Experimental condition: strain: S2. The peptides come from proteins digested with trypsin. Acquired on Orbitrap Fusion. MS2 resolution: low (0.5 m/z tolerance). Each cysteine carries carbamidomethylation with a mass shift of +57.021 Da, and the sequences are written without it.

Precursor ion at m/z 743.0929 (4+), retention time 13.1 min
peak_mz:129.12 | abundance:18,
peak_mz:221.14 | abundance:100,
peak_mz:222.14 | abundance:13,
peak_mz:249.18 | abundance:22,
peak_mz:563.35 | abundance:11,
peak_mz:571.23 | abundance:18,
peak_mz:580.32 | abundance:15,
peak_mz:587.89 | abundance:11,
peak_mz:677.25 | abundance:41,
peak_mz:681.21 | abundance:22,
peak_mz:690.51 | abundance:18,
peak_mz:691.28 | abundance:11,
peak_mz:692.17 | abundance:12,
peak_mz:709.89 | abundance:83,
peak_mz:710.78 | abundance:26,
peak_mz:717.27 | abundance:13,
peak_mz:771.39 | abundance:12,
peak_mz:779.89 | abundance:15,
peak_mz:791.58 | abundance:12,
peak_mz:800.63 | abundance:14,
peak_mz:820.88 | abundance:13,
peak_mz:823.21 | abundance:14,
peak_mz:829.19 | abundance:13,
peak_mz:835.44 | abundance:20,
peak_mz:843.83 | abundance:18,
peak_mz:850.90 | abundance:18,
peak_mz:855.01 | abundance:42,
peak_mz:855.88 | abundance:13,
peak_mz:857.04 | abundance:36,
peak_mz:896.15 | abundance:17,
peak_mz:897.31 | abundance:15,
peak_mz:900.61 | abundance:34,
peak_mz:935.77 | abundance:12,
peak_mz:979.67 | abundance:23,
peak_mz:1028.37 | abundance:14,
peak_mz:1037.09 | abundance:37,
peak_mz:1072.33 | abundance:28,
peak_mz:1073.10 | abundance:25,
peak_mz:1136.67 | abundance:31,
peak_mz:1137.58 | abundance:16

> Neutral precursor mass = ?
Subtract 1.00728 from the m/z and multiply the result by 4: 2968.342 Da.

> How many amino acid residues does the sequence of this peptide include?
28 residues long.

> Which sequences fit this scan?
* TFSSSSTGAADSALQQQQHQHSNPGQNR: very high

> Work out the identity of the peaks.
  571.23 y5+
  587.89 y10++
  779.89 y13++
  843.83 y14++
  900.61 y15++
  935.77 y16++
  979.67 y17++
  1037.09 y18++
  1072.33 y19++
  1136.67 y21++
  820.88 y23+++
  249.18 b2+
  800.63 b23+++
  221.14 a2+